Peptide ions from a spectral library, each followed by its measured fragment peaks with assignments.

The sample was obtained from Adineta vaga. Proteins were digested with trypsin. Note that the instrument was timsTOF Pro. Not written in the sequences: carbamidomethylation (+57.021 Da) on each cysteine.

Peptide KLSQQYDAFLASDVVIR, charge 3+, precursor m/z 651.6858
388.2735 6
428.7309 4
432.2213 6 b7(2+)
436.7614 5 y8(2+)
455.7790 7
460.7302 4
484.2415 4
486.3383 10 y4
502.7816 5
534.3424 18
585.3293 6 b5
601.3644 13 y5
631.3912 5
642.2829 4
647.0331 4
688.3998 53 y6
711.8845 6
735.3281 4
741.4246 8 y7-H2O
747.3978 11
752.3884 7
759.4337 100 y7
800.9183 6
811.4842 12
817.4120 6
829.4957 10
856.4493 29
856.9324 4
863.4265 6 b7
866.4542 6
872.5186 27 y8
887.4467 6
934.4621 42 b8
935.4235 6
944.4560 12
957.5103 6
1004.5504 10
1043.5387 7
1064.5220 4
1081.5317 39 b9
Assignment confidence: confident, 99%

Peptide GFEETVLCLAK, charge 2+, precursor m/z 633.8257
231.0974 5 ET internal
241.0797 7
274.1225 8 LC internal
277.1179 8 FE internal
312.1562 5
331.2349 15 y3
342.1305 8
345.1577 5 CLA internal
359.2162 4
373.1909 6 VLC internal
395.1986 4
399.2074 4
405.2118 4
423.1911 5
441.1999 18
459.2112 9 EETV internal
463.1816 5 b4
474.2373 9 y4-NH3
491.2672 59 y4
514.2698 5
528.2101 6
546.2150 10 b5-H2O
547.2261 5
554.2827 4
557.3094 5
564.2350 8 b5
572.2822 8
603.2831 4
604.3492 100 y5
624.8107 7
645.2887 5 b6-H2O
671.3419 5
703.4173 68 y6
714.3148 6
732.3261 6
804.4644 86 y7
915.4954 12 y8-H2O
933.5095 59 y8
1044.5367 17 y9-H2O
1062.5494 41 y9
Assignment confidence: confident, 99%

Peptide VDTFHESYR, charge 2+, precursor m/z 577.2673
298.1415 9 b3-H2O
316.1496 10 b3
346.1632 37 y5(2+)
373.2835 12
419.6981 19 y6(2+)
425.2155 30 y3
461.2133 9 y7-H2O(2+)
470.2234 27 y7(2+)
501.2097 9 DTFH internal
513.7792 15
514.2776 16
518.7321 8 y8-H2O(2+)
519.2287 9 y8-H2O(2+) iso1
527.7361 47 y8(2+)
554.2361 8
554.2584 65 y4
556.2740 22
568.2587 8 prec-H2O(2+)
568.7625 18 prec-NH3(2+)
568.8158 16
572.2834 12
599.3780 23
654.2728 9
674.2888 7 y5-NH3
691.3188 100 y5
713.4217 11
782.3701 46
814.4722 11
838.3837 38 y6
867.4576 8
878.4221 9
895.4517 22
929.4923 24
939.4348 28 y7
941.4405 7
1008.5388 11
1009.5273 11
1026.5435 48
1037.4452 7 y8-NH3
1054.4646 19 y8
Assignment confidence: confident, 99%

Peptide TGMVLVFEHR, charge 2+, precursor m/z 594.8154
197.1480 3
245.0954 4
290.1174 25 b3
296.1992 4
299.1364 6
312.1796 13 y2
332.1386 4
361.1885 7 a4
381.2219 8
389.1848 5 b4
437.1840 5
441.2201 10 y3
458.7431 5
474.2779 11
504.2687 4
538.7877 4
550.2325 4
553.2513 3
564.2747 3
572.2645 4
573.2985 4
582.2642 4
585.3255 3
587.3382 5
588.2889 65 y4
626.3258 5
650.3959 6
671.3366 6
674.3399 5
687.3558 85 y5
753.3806 4
764.4440 9
770.3873 3
776.4186 5
783.4203 11 y6-NH3
800.4434 100 y6
849.3915 3
899.5099 46 y7
950.5100 10
1030.5574 7 y8
Assignment confidence: confident, 99%

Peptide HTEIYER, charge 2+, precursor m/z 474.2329
231.0998 8
324.6900 7
361.1894 7
368.1596 13 b3
369.1754 12
426.2229 12
442.2783 21
444.7054 9
451.2013 8
465.2266 22 prec-H2O(2+)
467.2597 19
470.2727 86
476.2672 86
522.2772 9
539.3068 10
563.2842 10 y4-NH3
580.3089 47 y4
583.2864 8
593.3124 9
605.3391 34
610.3398 29
632.3334 8
633.3154 10
633.3362 66
633.3581 15
659.3473 8
673.3770 8
676.3765 81
704.3740 91
709.3481 56 y5
738.4008 86
739.3900 9
760.3983 18
761.3893 13
777.4241 41
787.4081 33
805.4199 39
810.3973 100 y6
820.3906 25
837.4675 9
Assignment confidence: fairly confident, 85%

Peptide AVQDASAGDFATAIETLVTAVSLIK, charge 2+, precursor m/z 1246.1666
316.1303 8
327.1223 8
328.2887 9
373.2439 10
402.1571 9
414.1993 17 b4
440.2156 8
460.3160 31 y4
485.2352 36 b5
497.2364 10
538.3024 8
554.2606 9 b6-H2O
559.3871 17 y5
572.2720 39 b6
625.2968 52 b7-H2O
630.4231 24 y6
639.3465 8
643.3067 33 b7
700.3226 17 b8
731.4641 64 y7
752.4307 13
812.3600 8
829.3685 100
830.3548 12
830.5360 17 y8
944.6266 12
976.4358 46
979.4366 9
1004.4843 8
1034.4691 11
1044.6636 9 y10
1136.1985 8
1161.1160 25 y23(2+)
1173.7124 21 y11
1174.7097 23 y11 iso1
1189.5406 8
1206.5431 9
1237.1680 29 prec-H2O(2+)
1239.1755 18
1318.6274 9 b14
Assignment confidence: confident, 99%